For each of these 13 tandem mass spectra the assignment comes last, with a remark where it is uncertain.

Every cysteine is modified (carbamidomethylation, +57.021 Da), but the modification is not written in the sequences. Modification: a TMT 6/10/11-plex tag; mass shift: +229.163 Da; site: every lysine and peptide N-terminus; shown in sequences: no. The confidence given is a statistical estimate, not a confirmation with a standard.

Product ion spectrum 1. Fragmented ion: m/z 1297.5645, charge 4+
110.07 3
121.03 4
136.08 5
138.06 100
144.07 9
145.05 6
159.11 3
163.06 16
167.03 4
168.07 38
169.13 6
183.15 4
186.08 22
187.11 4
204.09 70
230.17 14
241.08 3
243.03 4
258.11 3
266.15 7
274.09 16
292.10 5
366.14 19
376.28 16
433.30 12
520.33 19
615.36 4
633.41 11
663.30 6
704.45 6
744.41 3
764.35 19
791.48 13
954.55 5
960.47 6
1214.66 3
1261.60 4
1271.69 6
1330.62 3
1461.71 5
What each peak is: no ion series assigned
What it could be: no peptide assigned

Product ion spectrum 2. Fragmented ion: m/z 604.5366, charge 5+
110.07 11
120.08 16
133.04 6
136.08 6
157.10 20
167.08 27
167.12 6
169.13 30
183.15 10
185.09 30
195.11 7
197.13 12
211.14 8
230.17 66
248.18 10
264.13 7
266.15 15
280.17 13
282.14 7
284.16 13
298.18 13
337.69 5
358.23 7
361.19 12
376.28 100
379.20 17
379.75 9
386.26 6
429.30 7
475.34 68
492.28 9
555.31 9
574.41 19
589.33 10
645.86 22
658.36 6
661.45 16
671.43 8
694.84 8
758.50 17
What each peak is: no ion series assigned
What it could be: unknown

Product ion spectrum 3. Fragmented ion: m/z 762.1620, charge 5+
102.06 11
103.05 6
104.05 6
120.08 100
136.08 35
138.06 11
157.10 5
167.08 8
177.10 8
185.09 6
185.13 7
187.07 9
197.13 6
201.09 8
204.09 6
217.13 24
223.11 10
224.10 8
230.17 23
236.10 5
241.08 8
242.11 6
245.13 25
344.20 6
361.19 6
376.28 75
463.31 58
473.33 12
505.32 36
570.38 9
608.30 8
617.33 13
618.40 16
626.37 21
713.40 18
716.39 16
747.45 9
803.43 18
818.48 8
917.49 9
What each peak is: no ion series assigned
What it could be: not identified

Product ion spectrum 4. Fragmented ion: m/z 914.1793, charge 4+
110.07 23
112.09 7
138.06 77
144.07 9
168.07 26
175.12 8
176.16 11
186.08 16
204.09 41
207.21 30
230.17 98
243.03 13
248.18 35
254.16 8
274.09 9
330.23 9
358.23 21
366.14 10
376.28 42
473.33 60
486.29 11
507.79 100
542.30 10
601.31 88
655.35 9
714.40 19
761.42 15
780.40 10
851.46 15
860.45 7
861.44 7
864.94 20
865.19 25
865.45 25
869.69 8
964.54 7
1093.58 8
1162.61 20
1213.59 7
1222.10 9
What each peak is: no ion series assigned
What it could be: no peptide assigned

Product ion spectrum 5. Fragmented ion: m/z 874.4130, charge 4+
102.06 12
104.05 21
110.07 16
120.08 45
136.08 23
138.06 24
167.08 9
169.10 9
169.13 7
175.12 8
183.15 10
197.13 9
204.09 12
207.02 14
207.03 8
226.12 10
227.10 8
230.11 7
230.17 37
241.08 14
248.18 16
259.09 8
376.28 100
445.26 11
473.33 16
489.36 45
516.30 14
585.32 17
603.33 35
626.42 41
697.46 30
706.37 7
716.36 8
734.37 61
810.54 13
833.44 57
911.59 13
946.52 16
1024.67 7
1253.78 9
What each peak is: 376.28 -> y(1) +K, 489.36 -> y(2) +L, 626.42 -> y(3) +H, 697.46 -> y(4) +A, 810.54 -> y(5) +L, 911.59 -> y(6) +T, 1024.67 -> y(7) +L, 1253.78 -> y(10) +SAA, 445.26 -> b(2) +SQ, 516.30 -> b(3) +A, 603.33 -> b(4) +S, 734.37 -> b(5) +M, 833.44 -> b(6) +V, 946.52 -> b(7) +I, 585.32 -> b(4)-H2O, 716.36 -> b(5)-H2O, 706.37 -> a(5), 230.11 -> int. SAA, 241.08 -> int. EE-H2O, 259.09 -> int. EE, 102.06 -> immonium E, 104.05 -> immonium M, 110.07 -> immonium H, 230.17 -> tag ion
What it could be:
#1 SQASMVINS[Phospho]DT[Phospho]DDEEEVSAALTLAHLK via the M+2 peak (confidence 70%)
#2 SQASMVINS[Phospho]DTDDEEEVS[Phospho]AALTLAHLK via the M+2 peak (confidence 15%)
#3 SQASMVINSDT[Phospho]DDEEEVS[Phospho]AALTLAHLK via the M+2 peak (confidence 10%)
The fragments leave the site open.

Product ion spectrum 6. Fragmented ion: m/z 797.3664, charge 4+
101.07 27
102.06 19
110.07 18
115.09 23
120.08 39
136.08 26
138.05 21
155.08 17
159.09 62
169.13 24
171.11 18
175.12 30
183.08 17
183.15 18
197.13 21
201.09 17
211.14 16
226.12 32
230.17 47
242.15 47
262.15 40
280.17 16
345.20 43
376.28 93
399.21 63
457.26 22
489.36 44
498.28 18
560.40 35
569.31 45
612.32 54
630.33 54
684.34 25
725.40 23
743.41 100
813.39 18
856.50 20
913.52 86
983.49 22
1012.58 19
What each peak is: 175.12 -> y(1) +R, 262.15 -> y(2) +S, 399.21 -> y(3) +H, 498.28 -> y(4) +V, 569.31 -> y(5) +A, 684.34 -> y(6) +D, 813.39 -> y(7) +E, 983.49 -> y(9) +GL, 345.20 -> b(1) +D, 630.33 -> b(4) +PTS, 743.41 -> b(5) +L, 856.50 -> b(6) +L, 913.52 -> b(7) +G, 1012.58 -> b(8) +V, 612.32 -> b(4)-H2O, 725.40 -> b(5)-H2O, 171.11 -> int. LG, 183.08 -> int. AE-H2O, 201.09 -> int. AE, 242.15 -> int. LQ, 101.07 -> immonium Q, 102.06 -> immonium E, 110.07 -> immonium H, 230.17 -> tag ion
What it could be:
#1 DPTSLLGVLQAEADS[Phospho]TS[Phospho]EGLEDAVHSR (confidence 50%)
#2 DPTSLLGVLQAEADS[Phospho]T[Phospho]SEGLEDAVHSR (confidence 25%)
#3 DPTSLLGVLQAEADST[Phospho]S[Phospho]EGLEDAVHSR (confidence 20%)
The fragments leave the site open.

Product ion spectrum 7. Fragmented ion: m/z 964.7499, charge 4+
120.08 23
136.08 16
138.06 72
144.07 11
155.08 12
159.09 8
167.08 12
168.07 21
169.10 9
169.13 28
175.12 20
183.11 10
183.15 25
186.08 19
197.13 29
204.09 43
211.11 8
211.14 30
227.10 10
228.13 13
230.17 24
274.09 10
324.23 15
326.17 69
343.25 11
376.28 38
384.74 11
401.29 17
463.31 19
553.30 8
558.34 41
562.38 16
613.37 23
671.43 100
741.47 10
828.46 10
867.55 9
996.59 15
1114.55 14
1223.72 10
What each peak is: no ion series assigned
What it could be: unassigned

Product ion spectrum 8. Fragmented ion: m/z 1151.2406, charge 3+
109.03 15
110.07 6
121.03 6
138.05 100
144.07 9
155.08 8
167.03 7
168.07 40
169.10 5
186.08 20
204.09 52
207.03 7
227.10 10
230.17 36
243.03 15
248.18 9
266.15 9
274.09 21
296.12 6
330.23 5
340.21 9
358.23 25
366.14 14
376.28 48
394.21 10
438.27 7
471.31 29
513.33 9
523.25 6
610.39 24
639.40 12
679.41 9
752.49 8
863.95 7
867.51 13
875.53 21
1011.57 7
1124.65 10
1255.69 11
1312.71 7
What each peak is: no ion series assigned
What it could be: none found

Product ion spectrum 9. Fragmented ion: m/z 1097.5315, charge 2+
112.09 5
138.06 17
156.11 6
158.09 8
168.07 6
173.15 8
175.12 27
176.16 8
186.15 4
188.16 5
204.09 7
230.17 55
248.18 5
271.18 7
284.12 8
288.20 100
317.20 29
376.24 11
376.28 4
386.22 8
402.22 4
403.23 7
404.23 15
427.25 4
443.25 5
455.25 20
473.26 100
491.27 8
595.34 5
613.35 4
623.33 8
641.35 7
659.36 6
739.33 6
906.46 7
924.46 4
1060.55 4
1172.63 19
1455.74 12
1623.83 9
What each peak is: no ion series assigned
What it could be: no confident match

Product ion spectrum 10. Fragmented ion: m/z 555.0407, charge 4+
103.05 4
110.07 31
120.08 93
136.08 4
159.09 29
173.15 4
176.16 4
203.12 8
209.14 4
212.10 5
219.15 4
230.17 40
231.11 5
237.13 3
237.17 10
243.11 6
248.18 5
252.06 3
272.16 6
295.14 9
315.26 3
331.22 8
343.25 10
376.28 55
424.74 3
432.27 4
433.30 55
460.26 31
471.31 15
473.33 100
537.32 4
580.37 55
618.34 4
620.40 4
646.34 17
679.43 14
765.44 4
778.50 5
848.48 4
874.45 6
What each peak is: no ion series assigned
What it could be: unidentified

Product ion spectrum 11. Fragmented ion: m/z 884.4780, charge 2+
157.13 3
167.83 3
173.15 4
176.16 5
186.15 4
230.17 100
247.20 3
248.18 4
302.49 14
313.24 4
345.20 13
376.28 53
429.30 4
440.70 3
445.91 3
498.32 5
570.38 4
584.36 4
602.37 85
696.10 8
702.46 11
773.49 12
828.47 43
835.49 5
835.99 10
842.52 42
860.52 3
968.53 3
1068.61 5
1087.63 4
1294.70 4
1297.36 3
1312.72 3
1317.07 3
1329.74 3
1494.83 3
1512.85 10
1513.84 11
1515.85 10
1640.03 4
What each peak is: 376.28 -> y(1) +K, 602.37 -> y(3) +PE, 828.47 -> y(5) +PE, 345.20 -> b(1) +D, 702.46 -> b(2) +K, 773.49 -> b(3) +A, 584.36 -> y(3)-H2O, 968.53 -> y(7)-H3PO4, 842.52 -> b(4)-H3PO4, 1068.61 -> b(6)-H3PO4, 1294.70 -> b(8)-H3PO4, 835.49 -> precursor-H3PO4++, 429.30 -> int. KA, 230.17 -> tag ion
What it could be:
#1 DKAS[Phospho]PEPEK (confidence 99%)
Error: -0.5 ppm

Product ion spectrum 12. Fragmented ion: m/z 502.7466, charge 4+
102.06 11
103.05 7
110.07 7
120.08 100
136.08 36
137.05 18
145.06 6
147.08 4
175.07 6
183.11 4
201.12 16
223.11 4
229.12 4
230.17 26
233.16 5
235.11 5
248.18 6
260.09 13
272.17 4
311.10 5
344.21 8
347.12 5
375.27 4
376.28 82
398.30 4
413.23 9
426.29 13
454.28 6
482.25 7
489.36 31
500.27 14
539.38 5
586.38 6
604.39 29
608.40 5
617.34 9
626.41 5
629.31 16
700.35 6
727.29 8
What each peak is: 376.28 -> y(1) +K, 489.36 -> y(2) +L, 604.39 -> y(3) +D, 344.21 -> b(1) +N, 727.29 -> b(4) +S[Phospho]SE, 586.38 -> y(3)-H2O, 413.23 -> b(2)-H3PO4, 500.27 -> b(3)-H3PO4, 629.31 -> b(4)-H3PO4, 700.35 -> b(5)-H3PO4, 145.06 -> int. SG, 147.08 -> int. SS-CO, 175.07 -> int. SS, 201.12 -> int. LD-CO, 229.12 -> int. LD, 260.09 -> int. SGD, 347.12 -> int. SSGD, 102.06 -> immonium E, 120.08 -> immonium F, 230.17 -> tag ion
What it could be:
#1 NS[Phospho]SEASSGDFLDLK (confidence 80%)
#2 NSS[Phospho]EASSGDFLDLK (confidence 15%)
The fragments leave the site open.

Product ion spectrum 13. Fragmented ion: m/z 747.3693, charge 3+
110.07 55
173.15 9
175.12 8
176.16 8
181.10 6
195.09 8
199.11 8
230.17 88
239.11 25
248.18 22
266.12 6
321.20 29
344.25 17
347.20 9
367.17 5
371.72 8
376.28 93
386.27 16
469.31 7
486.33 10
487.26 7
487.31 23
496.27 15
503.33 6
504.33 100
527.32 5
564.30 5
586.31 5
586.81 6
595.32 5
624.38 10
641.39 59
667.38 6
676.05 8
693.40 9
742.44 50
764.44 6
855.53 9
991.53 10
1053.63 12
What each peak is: 376.28 -> y(1) +K, 504.33 -> y(2) +Q, 641.39 -> y(3) +H, 321.20 -> y(3)++, 742.44 -> y(4) +T, 371.72 -> y(4)++, 855.53 -> y(5) +I, 1053.63 -> y(7) +PT, 527.32 -> y(7)++, 386.27 -> b(1) +R, 624.38 -> b(3) +TH, 486.33 -> y(2)-H2O, 469.31 -> b(2)-H2O, 693.40 -> b(4)-H3PO4, 347.20 -> b(4)-H3PO4++, 764.44 -> b(5)-H3PO4, 181.10 -> int. PT-H2O, 199.11 -> int. PT, 239.11 -> int. TH, 266.12 -> int. HQ, 367.17 -> int. THQ, 110.07 -> immonium H, 230.17 -> tag ion
What it could be:
#1 RTHS[Phospho]AGTS[Phospho]PTITHQK (confidence 55%)
#2 RT[Phospho]HSAGTS[Phospho]PTITHQK (confidence 25%)
#3 RTHS[Phospho]AGT[Phospho]SPTITHQK (confidence 10%)
The fragments leave the site open.

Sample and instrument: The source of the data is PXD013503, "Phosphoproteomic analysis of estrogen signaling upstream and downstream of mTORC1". Organism(s): Homo sapiens. Mass spectrometer used: Q Exactive.